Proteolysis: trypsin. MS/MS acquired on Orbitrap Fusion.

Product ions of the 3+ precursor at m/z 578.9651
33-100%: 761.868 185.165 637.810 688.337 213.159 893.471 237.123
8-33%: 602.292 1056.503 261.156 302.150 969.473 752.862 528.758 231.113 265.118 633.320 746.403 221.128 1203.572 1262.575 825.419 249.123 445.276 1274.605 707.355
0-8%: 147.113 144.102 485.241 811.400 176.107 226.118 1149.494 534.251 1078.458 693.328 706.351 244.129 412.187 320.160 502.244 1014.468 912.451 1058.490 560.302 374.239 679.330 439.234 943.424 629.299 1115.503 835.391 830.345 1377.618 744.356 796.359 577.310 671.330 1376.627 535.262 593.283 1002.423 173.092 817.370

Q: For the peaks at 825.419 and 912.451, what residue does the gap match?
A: The interval measures 87.032 and matches serine (S), residue mass 87.032.

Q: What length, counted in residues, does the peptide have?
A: 16 residues long.

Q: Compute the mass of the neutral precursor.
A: 1733.873 Da, from (m/z − 1.00728) × 3.

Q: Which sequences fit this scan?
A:
1) LVFTAFSGSHQDAINK	confident, 99%

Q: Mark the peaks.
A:
147.113  y1
173.092  internal TA
185.165  a2
213.159  b2
221.128  internal FT-CO
231.113  internal FT-H2O
244.129  y2-NH3
249.123  internal FT
261.156  y2
302.150  internal FTA-H2O
320.160  internal FTA
374.239  y3
445.276  y4
485.241  y9(2+)
528.758  y10(2+)
560.302  y5
593.283  y11-H2O(2+)
602.292  y11(2+)
629.299  y12-NH3(2+)
637.810  y12(2+)
671.330  y6-NH3
679.330  y13-H2O(2+)
688.337  y13(2+)
752.862  y14-H2O(2+)
761.868  y14(2+)
811.400  y15(2+)
825.419  y7
912.451  y8
969.473  y9
1056.503  y10
1203.572  y11
1274.605  y12